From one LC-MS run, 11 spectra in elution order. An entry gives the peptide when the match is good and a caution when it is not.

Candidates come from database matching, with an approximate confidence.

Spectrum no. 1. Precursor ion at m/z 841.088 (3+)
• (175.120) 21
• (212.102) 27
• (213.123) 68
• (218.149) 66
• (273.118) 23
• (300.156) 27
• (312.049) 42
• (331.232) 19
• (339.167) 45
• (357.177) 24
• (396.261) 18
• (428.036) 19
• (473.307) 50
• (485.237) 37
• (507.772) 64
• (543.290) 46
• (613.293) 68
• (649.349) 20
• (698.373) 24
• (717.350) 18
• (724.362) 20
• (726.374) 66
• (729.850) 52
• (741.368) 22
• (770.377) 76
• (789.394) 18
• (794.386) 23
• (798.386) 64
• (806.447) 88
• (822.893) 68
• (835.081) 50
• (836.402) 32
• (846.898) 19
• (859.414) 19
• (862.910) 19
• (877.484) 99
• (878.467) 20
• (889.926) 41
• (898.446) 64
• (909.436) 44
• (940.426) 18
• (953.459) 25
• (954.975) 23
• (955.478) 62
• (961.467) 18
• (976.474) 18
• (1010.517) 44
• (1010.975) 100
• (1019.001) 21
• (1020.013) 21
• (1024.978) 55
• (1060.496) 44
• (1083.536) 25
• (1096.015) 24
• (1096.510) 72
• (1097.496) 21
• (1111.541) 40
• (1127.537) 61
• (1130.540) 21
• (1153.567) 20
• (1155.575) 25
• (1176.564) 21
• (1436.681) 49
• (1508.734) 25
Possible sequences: {"(+27.99)-LASGQQLISHGSGGDAHAAFDAALAK": 0.90}
Bond coverage: 16 of 25; Order not fixed by the main ion series: L1-A2, I8-S9, G11-D15, A19-D21, A25-K26
Annotation: 213.123 is b(2)+, 218.149 is y(2)+, 273.118 is int(SGQ), 300.156 is b(3)+, 331.232 is y(3)+, 339.167 is b(4)-H2O+, 357.177 is b(4)+, 473.307 is y(5)+, 485.237 is b(5)+, 507.772 is y(10)++, 543.290 is y(11)++, 613.293 is b(6)+, 726.374 is b(7)+, 729.850 is y(16)++, 741.368 is y(23)+++, 770.377 is y(24)+++, 798.386 is y(17)++, 806.447 is y(8)+, 822.893 is b(17)++, 835.081 is p-H2O+++, 877.484 is y(9)+, 889.926 is y(19)-NH3++, 898.446 is y(19)++, 954.975 is y(20)++, 1010.517 is y(21)-NH3++, 1019.001 is y(21)++, 1024.978 is b(21)++, 1060.496 is b(22)++, 1096.015 is b(23)++, 1111.541 is y(23)++, 1436.681 is b(15)+

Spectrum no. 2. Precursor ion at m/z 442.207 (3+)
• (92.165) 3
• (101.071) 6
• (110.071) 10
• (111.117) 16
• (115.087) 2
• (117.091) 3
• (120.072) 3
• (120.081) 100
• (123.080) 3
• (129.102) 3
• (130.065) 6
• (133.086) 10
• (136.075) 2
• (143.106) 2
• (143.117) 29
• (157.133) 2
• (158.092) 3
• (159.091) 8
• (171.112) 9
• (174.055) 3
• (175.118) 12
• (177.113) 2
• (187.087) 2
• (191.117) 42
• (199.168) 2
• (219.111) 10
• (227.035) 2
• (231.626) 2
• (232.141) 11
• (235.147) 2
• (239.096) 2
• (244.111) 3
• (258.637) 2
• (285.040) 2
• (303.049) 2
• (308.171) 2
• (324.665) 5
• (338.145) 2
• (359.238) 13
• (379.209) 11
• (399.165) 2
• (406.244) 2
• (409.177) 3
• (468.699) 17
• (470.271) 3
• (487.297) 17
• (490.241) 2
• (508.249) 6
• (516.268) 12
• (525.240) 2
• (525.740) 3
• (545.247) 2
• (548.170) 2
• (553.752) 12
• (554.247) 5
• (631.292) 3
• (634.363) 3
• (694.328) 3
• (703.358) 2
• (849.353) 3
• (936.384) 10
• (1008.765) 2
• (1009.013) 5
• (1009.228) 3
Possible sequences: {"AFGLSW(+31.99)DHFGR": 0.90}
Bond coverage: 9 of 10; Order not fixed by the main ion series: A1-F2
Annotation: 110.071 is immonium H, 120.081 is immonium F, 143.117 is int(GL-CO), 158.092 is y(1)-NH3+, 159.091 is immonium W, 171.112 is int(GL), 175.118 is y(1)+, 191.117 is a(2)+, 219.111 is b(2)+, 232.141 is y(2)+, 258.637 is y(4)++, 379.209 is y(3)+, 468.699 is y(7)++, 516.268 is y(4)+, 525.240 is y(8)++, 525.740 is y(8)++ isotope, 545.247 is y(9)-NH3++, 553.752 is y(9)++, 631.292 is y(5)+, 694.328 is b(6)+, 849.353 is y(6)+, 936.384 is y(7)+

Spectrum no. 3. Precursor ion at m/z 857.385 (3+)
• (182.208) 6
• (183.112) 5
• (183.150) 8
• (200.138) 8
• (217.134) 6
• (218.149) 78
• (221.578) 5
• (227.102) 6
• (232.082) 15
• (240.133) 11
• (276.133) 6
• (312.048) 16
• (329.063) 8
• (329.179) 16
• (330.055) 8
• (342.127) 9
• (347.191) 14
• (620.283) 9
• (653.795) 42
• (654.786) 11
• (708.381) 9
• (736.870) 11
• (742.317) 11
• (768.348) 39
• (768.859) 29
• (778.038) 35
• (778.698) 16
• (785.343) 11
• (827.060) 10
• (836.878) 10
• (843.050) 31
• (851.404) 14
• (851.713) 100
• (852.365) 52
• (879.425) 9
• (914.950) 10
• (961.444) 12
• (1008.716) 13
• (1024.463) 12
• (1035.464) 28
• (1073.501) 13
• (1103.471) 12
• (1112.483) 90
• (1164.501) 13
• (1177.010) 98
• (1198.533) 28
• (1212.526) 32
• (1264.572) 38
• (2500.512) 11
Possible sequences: {"(+27.99)-TYEEVERTLDRDHFMSADEAK": 0.20, "TYEEVERT(+27.99)LDRDHFMSADEAK": 0.10}
Annotation (top candidate): 200.138 is y(2)-H2O+, 218.149 is y(2)+, 329.179 is y(3)-H2O+, 347.191 is y(3)+, 620.283 is y(6)+, 653.795 is y(11)++, 768.348 is b(12)++, 836.878 is b(13)++, 851.713 is p-NH3+++, 1035.464 is y(9)+, 1103.471 is b(18)-H2O++, 1112.483 is b(18)++, 1177.010 is b(19)++, 1212.526 is b(20)++, 1264.572 is b(10)+

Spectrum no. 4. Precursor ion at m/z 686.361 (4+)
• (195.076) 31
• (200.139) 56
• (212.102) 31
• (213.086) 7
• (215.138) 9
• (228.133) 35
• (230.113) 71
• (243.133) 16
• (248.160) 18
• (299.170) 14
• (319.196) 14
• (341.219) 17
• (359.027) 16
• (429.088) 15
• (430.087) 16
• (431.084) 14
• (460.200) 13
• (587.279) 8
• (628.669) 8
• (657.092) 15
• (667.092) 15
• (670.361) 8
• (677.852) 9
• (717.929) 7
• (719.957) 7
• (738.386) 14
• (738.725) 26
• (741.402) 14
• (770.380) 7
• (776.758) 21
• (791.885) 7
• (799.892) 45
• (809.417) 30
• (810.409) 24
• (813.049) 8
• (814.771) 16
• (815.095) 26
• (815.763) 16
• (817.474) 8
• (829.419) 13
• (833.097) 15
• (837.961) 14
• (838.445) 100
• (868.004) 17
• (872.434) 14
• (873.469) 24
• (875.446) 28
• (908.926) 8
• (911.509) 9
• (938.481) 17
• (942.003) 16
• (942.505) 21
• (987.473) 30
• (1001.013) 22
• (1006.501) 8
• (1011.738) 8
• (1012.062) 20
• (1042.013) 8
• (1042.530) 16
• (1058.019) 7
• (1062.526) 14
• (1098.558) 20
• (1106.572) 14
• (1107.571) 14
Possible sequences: {"TQADILW(+31.99)HASNLYRLPAQEALATK": 0.35}
Annotation: 212.102 is b(2)-H2O+, 213.086 is b(2)-NH3+, 230.113 is b(2)+, 248.160 is y(2)+, 319.196 is y(3)+, 738.725 is y(19)+++, 814.771 is y(21)+++, 837.961 is y(15)++, 838.445 is y(22)+++, 873.469 is y(16)++, 942.003 is y(17)++, 942.505 is y(17)++ isotope, 1042.530 is y(18)-NH3++, 1107.571 is y(19)++

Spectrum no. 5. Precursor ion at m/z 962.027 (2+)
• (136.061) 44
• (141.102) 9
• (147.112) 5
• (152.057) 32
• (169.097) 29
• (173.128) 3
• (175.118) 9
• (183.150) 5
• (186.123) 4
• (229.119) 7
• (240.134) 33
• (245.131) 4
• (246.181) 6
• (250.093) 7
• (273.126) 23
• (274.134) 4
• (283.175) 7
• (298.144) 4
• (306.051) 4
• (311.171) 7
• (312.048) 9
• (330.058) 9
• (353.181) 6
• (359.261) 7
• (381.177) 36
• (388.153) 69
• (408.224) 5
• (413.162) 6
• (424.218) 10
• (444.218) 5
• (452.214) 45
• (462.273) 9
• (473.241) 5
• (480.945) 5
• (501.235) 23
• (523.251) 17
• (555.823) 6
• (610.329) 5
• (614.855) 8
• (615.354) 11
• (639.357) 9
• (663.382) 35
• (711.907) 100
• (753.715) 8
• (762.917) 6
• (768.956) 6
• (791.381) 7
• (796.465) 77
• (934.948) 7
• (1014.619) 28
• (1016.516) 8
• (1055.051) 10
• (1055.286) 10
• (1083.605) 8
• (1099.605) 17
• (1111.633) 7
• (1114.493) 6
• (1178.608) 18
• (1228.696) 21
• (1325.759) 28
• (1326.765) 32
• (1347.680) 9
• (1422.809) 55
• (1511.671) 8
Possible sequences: {"(+27.99)-MIDLPPPAVPARYDLVK": 0.90}
Bond coverage: 8 of 16; Order not fixed by the main ion series: M1-I2, P7-D14
Annotation: 147.112 is y(1)+, 245.131 is a(2)+, 246.181 is y(2)+, 273.126 is b(2)+, 359.261 is y(3)+, 388.153 is b(3)+, 462.273 is int(PPPAV), 473.241 is a(4)+, 501.235 is b(4)+, 614.855 is y(11)++, 615.354 is y(11)++ isotope, 663.382 is y(12)++, 711.907 is y(13)++, 1228.696 is y(11)+, 1325.759 is y(12)+, 1326.765 is y(12)+ isotope, 1422.809 is y(13)+

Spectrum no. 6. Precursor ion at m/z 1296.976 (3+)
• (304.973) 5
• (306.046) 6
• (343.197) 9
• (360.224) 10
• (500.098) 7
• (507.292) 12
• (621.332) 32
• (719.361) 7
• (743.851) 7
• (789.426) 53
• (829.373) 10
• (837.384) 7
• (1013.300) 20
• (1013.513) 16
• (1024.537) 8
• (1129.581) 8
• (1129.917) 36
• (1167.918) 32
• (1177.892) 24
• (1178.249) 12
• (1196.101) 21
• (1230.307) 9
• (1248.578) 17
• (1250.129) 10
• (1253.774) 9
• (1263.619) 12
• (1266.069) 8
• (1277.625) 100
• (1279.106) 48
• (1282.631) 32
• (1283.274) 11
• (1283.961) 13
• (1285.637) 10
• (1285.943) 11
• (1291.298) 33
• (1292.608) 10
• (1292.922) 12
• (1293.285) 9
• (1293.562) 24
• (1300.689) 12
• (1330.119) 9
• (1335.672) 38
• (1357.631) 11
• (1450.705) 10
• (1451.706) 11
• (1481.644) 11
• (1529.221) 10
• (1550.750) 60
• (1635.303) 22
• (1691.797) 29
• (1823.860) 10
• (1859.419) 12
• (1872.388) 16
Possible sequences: {"(+27.99)-LMDDRTPSYQFVPIRVTGTNAYPTFSNPANFNVK": 0.35}
Annotation: 343.197 is y(3)-NH3+, 360.224 is y(3)+, 507.292 is y(4)+, 621.332 is y(5)+, 789.426 is y(7)+, 1167.918 is y(31)+++, 1196.101 is b(21)++, 1277.625 is b(22)++, 1291.298 is p-NH3+++, 1335.672 is y(12)+, 1550.750 is b(27)++, 1691.797 is b(14)+, 1823.860 is y(17)-H2O+

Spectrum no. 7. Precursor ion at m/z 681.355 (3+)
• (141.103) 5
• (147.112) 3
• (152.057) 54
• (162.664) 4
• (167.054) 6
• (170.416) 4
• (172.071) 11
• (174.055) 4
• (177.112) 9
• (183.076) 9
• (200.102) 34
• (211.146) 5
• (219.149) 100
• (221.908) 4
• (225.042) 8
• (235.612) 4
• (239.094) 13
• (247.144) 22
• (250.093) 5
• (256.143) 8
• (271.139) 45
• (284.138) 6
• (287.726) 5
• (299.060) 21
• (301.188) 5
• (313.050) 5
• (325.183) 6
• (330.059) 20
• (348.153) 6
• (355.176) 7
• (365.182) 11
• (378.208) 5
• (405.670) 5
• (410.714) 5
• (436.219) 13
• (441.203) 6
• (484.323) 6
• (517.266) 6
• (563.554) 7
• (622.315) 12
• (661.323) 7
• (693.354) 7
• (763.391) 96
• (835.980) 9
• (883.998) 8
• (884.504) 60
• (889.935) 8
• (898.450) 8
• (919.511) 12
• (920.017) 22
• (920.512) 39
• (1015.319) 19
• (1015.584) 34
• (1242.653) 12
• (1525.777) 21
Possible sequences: {"FVNGVPWAHLDIASVAW(+31.99)K": 0.40}
Annotation: 147.112 is y(1)+, 219.149 is a(2)+, 247.144 is b(2)+, 271.139 is int(VNG), 348.153 is y(2)-NH3+, 355.176 is int(PWA), 365.182 is y(2)+, 436.219 is y(3)+, 622.315 is y(5)+, 693.354 is y(6)+, 763.391 is y(13)++, 889.935 is y(16)-NH3++, 898.450 is y(16)++, 1242.653 is y(11)+, 1525.777 is y(13)+

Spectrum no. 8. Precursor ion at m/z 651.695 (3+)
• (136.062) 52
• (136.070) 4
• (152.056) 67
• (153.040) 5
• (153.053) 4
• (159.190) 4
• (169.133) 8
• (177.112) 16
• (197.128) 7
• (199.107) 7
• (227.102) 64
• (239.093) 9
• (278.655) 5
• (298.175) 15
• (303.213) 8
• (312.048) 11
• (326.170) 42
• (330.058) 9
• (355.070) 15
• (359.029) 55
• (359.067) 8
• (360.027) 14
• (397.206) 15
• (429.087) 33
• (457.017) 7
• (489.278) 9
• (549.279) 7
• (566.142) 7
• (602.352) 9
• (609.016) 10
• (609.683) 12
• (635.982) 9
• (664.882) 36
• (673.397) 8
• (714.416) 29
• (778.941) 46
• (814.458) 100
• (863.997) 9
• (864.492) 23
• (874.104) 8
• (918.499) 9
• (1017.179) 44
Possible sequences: {"(+27.99)-TPVAEVATRVDALIADRK": 0.40}
Annotation: 169.133 is int(PV-CO), 197.128 is int(PV), 199.107 is a(2)+, 227.102 is b(2)+, 298.175 is a(3)+, 303.213 is y(2)+, 326.170 is b(3)+, 397.206 is b(4)+, 489.278 is y(4)+, 602.352 is y(5)+, 664.882 is y(12)++, 714.416 is y(13)++, 778.941 is y(14)++, 814.458 is y(15)++, 863.997 is y(16)++

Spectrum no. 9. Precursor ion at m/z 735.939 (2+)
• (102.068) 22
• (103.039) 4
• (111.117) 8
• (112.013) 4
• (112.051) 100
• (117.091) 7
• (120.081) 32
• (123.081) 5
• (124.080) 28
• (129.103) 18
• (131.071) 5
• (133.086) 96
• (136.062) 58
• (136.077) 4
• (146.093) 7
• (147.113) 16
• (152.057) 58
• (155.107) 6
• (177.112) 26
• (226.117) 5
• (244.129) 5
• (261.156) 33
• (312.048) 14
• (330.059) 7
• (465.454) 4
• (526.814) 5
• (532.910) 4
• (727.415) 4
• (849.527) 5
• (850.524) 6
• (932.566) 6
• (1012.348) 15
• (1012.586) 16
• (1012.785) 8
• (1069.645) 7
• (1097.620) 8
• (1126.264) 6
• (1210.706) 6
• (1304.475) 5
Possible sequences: unknown

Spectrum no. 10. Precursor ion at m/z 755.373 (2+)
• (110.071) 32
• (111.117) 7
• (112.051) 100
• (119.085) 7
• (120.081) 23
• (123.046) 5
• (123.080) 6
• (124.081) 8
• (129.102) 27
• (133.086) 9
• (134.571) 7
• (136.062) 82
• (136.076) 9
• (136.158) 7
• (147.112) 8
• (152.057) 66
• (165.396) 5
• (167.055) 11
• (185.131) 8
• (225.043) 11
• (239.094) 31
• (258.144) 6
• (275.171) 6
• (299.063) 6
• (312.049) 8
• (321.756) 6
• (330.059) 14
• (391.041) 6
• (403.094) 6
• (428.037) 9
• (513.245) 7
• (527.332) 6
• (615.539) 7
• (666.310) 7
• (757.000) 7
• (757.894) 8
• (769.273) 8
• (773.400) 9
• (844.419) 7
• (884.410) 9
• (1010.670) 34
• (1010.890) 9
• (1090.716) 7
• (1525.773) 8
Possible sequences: {"(+27.99)-LFHSLFAFEDQK": 0.45, "LFHS(+27.99)LFAFEDQK": 0.05}
Annotation (top candidate): 110.071 is immonium H, 120.081 is immonium F, 129.102 is y(1)-H2O+, 147.112 is y(1)+, 258.144 is y(2)-NH3+, 275.171 is y(2)+, 513.245 is b(4)+, 666.310 is y(5)+, 773.400 is b(6)+, 844.419 is b(7)+, 884.410 is y(7)+

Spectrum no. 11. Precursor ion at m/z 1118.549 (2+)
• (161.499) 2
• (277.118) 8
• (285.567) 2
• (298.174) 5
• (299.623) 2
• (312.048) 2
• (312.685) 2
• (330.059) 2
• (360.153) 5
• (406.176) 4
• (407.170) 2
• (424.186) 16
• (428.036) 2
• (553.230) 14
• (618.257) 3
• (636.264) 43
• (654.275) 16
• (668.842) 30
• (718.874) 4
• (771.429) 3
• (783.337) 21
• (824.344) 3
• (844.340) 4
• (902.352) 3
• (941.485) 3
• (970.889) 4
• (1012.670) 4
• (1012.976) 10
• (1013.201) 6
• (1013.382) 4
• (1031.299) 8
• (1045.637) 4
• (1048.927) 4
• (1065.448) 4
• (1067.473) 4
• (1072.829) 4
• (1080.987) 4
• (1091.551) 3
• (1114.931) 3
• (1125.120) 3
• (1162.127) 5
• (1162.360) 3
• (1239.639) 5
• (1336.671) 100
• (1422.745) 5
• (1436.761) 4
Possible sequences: {"(+27.99)-FTFETFVPGPANEFAHAVAR": 0.40}
Annotation: 277.118 is b(2)+, 406.176 is b(3)-H2O+, 424.186 is b(3)+, 553.230 is b(4)+, 636.264 is b(5)-H2O+, 654.275 is b(5)+, 668.842 is y(13)++, 771.429 is y(7)+, 783.337 is b(6)-H2O+, 1239.639 is y(12)+, 1336.671 is y(13)+

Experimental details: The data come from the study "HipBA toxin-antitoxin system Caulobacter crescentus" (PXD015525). Sample organism: Caulobacter vibrioides NA1000. The study examines three hipBA toxin-antitoxin modules in Caulobacter crescentus and their role in antibiotic persistence and phosphorylation of aminoacyl-tRNA synthetases. These runs are an initial phosphoproteome of unstressed wild-type NA1000 in exponential growth, analysed as strong cation exchange fractions enriched for phosphopeptides. Cells lysed by pressure disruption, TCA/acetone protein precipitation, Lys-C/trypsin digestion, SCX fractionation, Fe-IMAC phosphopeptide enrichment; nano-LC C18 reversed phase, Q Exactive data-dependent MS/MS, positive mode. The sample: strain: NA1000; material: cells; genotype: wild type; time: exponential phase; medium: PYE; extract: SCX fraction, IMAC phosphopeptide enrichment. Proteolytic enzyme: trypsin. The instrument was Q Exactive, and the fragmentation method was HCD.